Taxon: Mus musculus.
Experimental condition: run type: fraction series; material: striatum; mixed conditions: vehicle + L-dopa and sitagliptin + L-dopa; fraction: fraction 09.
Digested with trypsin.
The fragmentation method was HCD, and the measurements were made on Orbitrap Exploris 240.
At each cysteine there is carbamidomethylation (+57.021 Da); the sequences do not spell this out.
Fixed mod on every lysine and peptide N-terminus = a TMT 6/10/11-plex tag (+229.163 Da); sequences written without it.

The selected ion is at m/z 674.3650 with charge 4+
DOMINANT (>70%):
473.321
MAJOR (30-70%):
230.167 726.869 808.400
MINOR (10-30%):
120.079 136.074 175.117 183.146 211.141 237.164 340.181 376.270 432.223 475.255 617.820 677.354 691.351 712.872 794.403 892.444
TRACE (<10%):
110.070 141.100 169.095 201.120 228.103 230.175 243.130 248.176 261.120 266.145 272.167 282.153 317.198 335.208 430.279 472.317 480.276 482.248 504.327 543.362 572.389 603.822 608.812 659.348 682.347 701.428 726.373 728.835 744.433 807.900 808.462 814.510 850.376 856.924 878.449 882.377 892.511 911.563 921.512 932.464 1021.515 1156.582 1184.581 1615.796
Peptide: SN[Deamidated]CKPSTFAYPAPLEVPK (0.99)
Calculated monoisotopic mass: 2693.4707 Da | Mass error: -14.8 ppm | Bond coverage: 14 of 17 | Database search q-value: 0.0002 | Precursor neutral mass: 2693.431 Da | Residues the ladder does not order: C3-K4, P5-T7
Peaks accounted for:
y2: 473.321
b9++: 726.869
b10++: 808.400
tag ion: 230.167
y1: 376.270
b8++: 691.351
b12++: 892.444
PL-CO internal: 183.146
PL internal: 211.141
Imm-Y: 136.074
b2: 432.223
PLE internal: 340.181
Imm-F: 120.079
b7++: 617.820
y2++: 237.164
b4++: 475.255
y3: 572.389
y4: 701.428
b11++: 856.924
b7-H2O++: 608.812
b8-H2O++: 682.347
PA internal: 169.095
y6: 911.563
y5: 814.510
b13-NH3++: 932.464
PA-CO internal: 141.100
b1: 317.198
b10: 1615.796
YP internal: 261.120
PAP internal: 266.145
LE internal: 243.130